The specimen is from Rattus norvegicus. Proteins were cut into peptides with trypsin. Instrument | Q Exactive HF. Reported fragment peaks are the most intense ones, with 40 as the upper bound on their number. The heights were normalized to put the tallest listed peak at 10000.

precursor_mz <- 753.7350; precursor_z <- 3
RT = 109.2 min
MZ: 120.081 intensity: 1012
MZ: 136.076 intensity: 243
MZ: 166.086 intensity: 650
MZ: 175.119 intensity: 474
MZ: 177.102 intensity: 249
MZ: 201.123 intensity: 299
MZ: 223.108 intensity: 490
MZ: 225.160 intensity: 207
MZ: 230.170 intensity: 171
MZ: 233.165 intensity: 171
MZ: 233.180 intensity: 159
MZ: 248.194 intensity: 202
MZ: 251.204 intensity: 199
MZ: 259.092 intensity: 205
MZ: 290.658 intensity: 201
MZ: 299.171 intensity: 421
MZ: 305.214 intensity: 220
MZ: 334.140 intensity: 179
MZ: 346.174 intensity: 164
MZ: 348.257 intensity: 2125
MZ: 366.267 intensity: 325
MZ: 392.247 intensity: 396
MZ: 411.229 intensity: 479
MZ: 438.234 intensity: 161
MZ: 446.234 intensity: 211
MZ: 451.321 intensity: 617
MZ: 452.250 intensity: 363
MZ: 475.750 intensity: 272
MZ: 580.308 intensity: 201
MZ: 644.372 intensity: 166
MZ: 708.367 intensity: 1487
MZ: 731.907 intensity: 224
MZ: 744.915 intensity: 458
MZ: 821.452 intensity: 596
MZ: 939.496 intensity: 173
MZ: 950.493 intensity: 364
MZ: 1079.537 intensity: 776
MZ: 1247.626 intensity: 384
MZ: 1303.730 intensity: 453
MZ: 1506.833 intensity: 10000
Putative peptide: (+304.21)-M(+15.99)QQIEEVSILFADIVGF - 99%
Formula: C97[13C]7H164N20[15N]2O31S
Theoretical neutral mass: 2258.1829 Da
Mass error: +0.1 ppm
Explained intensity: 26%
Bonds covered: 8 of 16
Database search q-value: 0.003
Peptide ends: one end was not made by the enzyme
Residues whose order the peaks leave open: V7-V15
Annotated peaks:
  120.081 immonium F
  166.086 y1
  223.108 y2
  305.214 whole tag
  334.140 internal FAD
  452.250 b1
  580.308 b2
  644.372 b3-CH4SO
  708.367 b3
  821.452 b4
  950.493 b5
  1079.537 b6
  1247.626 b8-H2O